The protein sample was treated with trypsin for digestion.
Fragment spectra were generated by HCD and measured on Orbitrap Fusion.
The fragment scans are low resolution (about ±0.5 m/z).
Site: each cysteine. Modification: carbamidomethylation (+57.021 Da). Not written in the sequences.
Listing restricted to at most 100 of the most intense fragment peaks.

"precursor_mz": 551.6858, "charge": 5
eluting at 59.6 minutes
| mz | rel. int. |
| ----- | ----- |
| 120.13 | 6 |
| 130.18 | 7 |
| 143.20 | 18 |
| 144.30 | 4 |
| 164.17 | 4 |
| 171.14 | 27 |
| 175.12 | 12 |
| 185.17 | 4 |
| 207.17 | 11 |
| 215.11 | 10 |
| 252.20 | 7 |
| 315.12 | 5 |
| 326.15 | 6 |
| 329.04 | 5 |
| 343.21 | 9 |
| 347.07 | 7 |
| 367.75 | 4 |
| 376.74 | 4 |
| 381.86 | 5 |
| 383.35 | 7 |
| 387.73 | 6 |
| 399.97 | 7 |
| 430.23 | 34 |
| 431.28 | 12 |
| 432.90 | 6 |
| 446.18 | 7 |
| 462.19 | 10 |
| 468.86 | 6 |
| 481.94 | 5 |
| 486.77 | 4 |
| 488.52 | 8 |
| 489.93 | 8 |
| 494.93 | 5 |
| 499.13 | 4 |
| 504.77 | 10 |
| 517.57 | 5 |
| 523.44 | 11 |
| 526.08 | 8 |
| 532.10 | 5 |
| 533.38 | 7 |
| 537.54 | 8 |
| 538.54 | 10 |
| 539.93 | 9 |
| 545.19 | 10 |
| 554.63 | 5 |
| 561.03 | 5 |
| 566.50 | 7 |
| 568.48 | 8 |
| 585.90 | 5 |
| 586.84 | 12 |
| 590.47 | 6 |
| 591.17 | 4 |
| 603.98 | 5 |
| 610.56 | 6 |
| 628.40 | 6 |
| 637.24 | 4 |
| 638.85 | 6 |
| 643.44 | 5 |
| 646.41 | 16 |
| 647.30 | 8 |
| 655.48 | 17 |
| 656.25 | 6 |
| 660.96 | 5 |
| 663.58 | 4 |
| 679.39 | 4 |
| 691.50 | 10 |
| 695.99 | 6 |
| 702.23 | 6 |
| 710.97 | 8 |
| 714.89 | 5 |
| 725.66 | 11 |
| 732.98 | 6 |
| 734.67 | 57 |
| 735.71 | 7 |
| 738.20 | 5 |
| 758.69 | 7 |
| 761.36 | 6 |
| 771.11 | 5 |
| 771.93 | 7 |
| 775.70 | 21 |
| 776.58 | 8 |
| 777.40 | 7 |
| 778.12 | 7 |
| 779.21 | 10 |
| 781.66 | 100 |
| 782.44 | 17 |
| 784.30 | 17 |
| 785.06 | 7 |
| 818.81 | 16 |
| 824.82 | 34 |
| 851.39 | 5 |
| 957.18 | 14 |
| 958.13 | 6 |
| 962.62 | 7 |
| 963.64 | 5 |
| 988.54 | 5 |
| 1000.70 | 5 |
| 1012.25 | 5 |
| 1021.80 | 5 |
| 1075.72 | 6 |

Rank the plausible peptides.
LGLEPDRFFIVSAHREENVDSPAR - confident

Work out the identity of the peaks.
y1 +R = 175.12, y3 +PA = 343.21, y4 +S = 430.23, y5 +D = 545.19, y10^2 = 586.84, y11^2 +H = 655.48, y13^2 +SA = 734.67, y13^3 = 489.93, y14^2 +V = 784.30, y18^3 = 710.97, y20^3 +PD = 781.66, y21^3 +E = 824.82, b2 +LG = 171.14, b9^2 = 538.54, y3-NH3 = 326.15, a2 = 143.20, immonium F = 120.13, y4 13C = 431.28

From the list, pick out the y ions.
y1, y3, y4, y5, y10, y11, y13, y14, y18, y20 and y21.

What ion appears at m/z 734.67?
What appears at m/z 734.67 is y13^2, namely the last 13 residues (SAHREENVDSPAR), charge 2+.